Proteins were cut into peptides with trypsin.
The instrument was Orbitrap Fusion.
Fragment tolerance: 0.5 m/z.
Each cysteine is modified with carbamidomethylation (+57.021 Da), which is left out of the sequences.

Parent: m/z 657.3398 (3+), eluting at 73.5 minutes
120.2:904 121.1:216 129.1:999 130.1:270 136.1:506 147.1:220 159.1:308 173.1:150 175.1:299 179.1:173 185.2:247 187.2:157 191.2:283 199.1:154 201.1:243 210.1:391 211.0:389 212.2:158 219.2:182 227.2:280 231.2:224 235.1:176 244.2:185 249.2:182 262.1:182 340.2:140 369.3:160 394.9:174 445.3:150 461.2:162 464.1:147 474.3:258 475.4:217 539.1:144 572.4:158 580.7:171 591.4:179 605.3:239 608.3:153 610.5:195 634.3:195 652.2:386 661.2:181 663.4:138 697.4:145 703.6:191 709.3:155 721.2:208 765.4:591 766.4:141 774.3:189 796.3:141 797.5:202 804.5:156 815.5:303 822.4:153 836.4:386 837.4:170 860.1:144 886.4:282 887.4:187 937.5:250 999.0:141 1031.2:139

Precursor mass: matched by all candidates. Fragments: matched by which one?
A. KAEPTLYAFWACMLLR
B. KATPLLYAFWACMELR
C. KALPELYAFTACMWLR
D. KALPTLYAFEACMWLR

Answer: C, KALPELYAFTACMWLR. Matches (b and y ions) = 4 for A, 3 for B, 10 for C and 6 for D.

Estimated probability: 0.99
Identified fragments: 120.2 Imm-F | 136.1 Imm-Y | 159.1 Imm-W | 175.1 y1+ | 474.3 y3+ | 605.3 y4+ | 765.4 y5+ | 766.4 y5+ M+1 | 797.5 b7-H2O+ | 815.5 b7+ | 836.4 y6+ | 837.4 y6+ M+1 | 886.4 b8+ or y14++ | 937.5 y7+